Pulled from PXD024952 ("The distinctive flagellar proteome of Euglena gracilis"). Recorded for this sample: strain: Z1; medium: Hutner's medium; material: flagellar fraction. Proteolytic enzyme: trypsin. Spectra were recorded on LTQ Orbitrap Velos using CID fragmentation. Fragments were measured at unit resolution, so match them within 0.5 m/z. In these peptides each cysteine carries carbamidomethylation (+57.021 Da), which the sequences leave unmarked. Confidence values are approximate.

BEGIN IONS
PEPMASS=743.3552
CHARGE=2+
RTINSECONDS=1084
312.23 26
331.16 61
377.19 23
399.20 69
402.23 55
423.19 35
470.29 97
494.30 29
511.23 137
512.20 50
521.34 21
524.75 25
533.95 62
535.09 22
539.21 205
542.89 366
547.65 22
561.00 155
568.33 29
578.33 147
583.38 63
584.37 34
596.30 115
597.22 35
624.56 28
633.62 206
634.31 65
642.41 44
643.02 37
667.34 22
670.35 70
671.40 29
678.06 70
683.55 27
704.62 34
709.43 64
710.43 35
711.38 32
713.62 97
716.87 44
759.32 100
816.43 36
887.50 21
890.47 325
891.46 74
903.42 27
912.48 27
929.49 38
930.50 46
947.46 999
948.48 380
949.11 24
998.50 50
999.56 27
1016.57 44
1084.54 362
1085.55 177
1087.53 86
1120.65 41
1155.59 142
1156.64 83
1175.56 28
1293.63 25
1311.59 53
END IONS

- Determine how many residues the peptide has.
  Residues: 14.

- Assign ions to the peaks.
  312.23,y2
331.16,b3
399.20,y3
402.23,b4
470.29,y4
511.23,a5
521.34,b5-18
539.21,b5
542.89,y10(2+)
568.33,a6
578.33,b6-18 or y11(2+)
583.38,y5
596.30,b6
597.22,b6 13C
633.62,y12-18(2+)
642.41,y12(2+)
670.35,y6
671.40,y6 13C
709.43,y7-18
759.32,b7
816.43,b8
890.47,y8
891.46,y8 13C
903.42,b9
929.49,y9-18
930.50,y9-17
947.46,y9
948.48,y9 13C
998.50,b10-18
1016.57,b10
1084.54,y10
1085.55,y10 13C
1087.53,b11
1155.59,y11
1156.64,y11 13C
1293.63,b13-18
1311.59,b13

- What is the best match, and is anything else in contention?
  MAQAHGYGSIASHR - confident, 99%

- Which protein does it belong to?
  phosphopyruvate hydratase (eno29, Q9LEK6), residues 414 to 427.

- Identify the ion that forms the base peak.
  m/z 947.46 is labelled y9, which refers to the last 9 residues (GYGSIASHR), charge 1+.

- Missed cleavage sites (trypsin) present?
  No, none.

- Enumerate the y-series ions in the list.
  y2, y3, y4, y5, y6, y8, y9, y10, y11 and y12.